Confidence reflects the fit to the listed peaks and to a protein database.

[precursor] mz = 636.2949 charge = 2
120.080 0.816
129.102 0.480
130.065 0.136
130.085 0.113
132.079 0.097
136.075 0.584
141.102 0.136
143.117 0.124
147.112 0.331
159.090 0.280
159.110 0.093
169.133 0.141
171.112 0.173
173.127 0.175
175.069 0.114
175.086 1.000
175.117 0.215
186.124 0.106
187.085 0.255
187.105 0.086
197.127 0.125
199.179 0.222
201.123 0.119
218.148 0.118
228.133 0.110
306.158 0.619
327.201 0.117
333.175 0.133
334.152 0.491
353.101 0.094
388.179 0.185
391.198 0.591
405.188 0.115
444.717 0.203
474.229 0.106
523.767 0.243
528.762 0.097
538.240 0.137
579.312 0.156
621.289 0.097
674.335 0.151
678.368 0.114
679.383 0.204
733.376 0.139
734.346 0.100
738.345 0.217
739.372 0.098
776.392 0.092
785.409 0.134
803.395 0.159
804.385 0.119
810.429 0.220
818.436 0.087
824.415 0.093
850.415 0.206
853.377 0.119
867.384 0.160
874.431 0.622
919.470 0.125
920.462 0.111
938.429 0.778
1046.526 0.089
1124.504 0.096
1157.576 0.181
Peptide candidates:
1. FWAESIM[+15.9949]PM[+15.9949]K, 0.99
Modifications: oxidation on M7 and oxidation on M9
Calculated mass: 1270.5726 Da
Error: +2.1 ppm
Protein match: Transcription termination factor 2 (CELE_T23H2.3, P91494)
Position in protein: 612-621
Observed mass: 1270.575 Da
Order not fixed by the main ion series: S5-I6, P8-M9
Peak identities:
- imm(F), 120.080
- y1-18, 129.102
- y1-17, 130.085
- y1, 147.112
- imm(W), 159.090
- a2, 306.158
- y3-64, 327.201
- b2, 334.152
- y3, 391.198
- b3, 405.188
- b6, 734.346
- y6, 738.345
- y7-64, 803.395
- y7, 867.384
- y8-64, 874.431
- y8, 938.429
- y9, 1124.504

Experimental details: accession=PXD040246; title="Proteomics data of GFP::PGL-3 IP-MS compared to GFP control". The sample comes from Caenorhabditis elegans. Sample details: material: embryos; treatment: heat stress (26 °C); extract: GFP-Trap immunoprecipitation. Enzyme: trypsin. Instrument: Orbitrap Exploris 480 (fragmentation by HCD).